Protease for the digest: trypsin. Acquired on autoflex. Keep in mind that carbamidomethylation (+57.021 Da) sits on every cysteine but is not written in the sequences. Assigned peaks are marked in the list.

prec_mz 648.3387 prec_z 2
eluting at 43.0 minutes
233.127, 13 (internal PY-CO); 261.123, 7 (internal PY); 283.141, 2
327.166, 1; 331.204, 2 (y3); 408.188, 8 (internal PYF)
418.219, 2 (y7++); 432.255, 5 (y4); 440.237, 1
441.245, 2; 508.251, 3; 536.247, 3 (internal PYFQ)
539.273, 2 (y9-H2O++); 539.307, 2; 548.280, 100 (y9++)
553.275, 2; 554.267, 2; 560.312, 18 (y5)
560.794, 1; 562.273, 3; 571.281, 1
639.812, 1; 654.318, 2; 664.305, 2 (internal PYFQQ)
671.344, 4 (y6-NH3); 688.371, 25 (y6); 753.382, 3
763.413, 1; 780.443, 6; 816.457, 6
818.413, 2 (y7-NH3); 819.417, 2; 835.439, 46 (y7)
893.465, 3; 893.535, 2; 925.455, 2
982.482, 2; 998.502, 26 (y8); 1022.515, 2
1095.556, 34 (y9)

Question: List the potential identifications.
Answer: SIPYFQQTGVR 0.99